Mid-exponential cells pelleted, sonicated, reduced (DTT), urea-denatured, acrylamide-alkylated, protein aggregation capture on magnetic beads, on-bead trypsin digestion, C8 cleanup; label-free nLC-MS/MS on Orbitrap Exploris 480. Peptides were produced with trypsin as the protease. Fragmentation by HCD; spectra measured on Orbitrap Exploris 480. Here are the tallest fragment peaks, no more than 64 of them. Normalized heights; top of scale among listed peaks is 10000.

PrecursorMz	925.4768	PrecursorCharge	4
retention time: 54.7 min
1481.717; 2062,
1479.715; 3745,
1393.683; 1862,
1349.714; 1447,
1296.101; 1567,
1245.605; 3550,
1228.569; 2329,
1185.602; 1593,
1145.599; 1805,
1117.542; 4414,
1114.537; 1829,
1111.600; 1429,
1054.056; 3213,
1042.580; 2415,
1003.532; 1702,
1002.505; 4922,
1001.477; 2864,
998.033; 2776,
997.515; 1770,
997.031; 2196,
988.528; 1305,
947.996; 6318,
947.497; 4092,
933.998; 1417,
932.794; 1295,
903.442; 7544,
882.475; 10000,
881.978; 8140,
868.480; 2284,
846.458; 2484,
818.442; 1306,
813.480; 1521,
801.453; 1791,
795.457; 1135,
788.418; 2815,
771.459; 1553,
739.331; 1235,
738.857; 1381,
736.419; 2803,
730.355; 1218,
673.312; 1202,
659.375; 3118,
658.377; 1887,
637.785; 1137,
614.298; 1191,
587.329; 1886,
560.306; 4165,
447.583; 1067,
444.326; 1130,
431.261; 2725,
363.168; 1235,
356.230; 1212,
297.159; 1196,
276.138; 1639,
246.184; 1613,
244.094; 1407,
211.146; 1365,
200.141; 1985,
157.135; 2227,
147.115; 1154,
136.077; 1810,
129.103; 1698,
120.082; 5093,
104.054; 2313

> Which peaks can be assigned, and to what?
  147.115 y1+ +K
  246.184 y2+ +V
  431.261 y4+ +GQ
  560.306 y5+ +E
  659.375 y6+ +V
  788.418 y7+ +E
  903.442 y8+ +D
  1002.505 y9+ +V
  1117.542 y10+ +D
  1245.605 y11+ +Q
  1479.715 y13+ +SF
  1114.537 y20++
  356.230 b3+ +NKL
  813.480 b7+
  736.419 b13++
  846.458 b15++ +YG
  881.978 b16++ +A
  947.497 b17++ +M
  997.031 b18++ +V
  1054.056 b19++ +N
  129.103 y1-H2O+
  1228.569 y11-NH3+
  614.298 y11-H2O++
  988.528 b18-NH3++
  1145.599 b21-NH3++
  211.146 internal-LP
  244.094 internal-QD
  276.138 internal-FQ
  363.168 internal-SFQ
  104.054 immonium M
  120.082 immonium F
  136.077 immonium Y
  882.475 b16++ isotope
  947.996 b17++ isotope

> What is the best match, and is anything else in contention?
NKLDTKLPLVADYYGAMVNISFQDVDEVEGQVK
Certainty: 99%
Runners-up: none